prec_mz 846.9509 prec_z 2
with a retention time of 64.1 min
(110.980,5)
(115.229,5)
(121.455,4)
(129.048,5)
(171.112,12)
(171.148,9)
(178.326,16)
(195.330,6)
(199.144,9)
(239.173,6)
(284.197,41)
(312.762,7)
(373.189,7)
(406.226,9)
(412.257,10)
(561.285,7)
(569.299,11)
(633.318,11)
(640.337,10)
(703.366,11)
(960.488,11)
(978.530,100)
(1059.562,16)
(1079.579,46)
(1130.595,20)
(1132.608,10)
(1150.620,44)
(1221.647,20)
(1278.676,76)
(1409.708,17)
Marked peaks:
y4: 406.226
y5 +Y: 569.299
y6 +A: 640.337
y9 +PQL: 978.530
y10 +T: 1079.579
y11 +A: 1150.620
y12 +A: 1221.647
y13 +G: 1278.676
y14 +M: 1409.708
b2 +VA: 171.112
b3 +L: 284.197
y11-H2O: 1132.608
Top hit: VALMGAATPQLAYTASK (99%)
Mods: none
Formula: C75H125N19O23S
Monoisotopic mass: 1691.8916 Da
Precursor mass error: -2.6 ppm
Explained intensity: 70%
Bonds covered: 10 of 16
Specificity: one end was not made by the enzyme
Stretches of unproven order: V1-A2, P9-L11, T14-K17

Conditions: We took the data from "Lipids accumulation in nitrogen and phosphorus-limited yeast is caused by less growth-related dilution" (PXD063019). The study's record names Yarrowia lipolytica and Rhodotorula toruloides. Experimental condition: strain: IFO0880; material: cells; method: label-free data-dependent acquisition, Orbitrap Fusion Lumos. The peptides result from digestion with trypsin. Method used for fragmentation: HCD.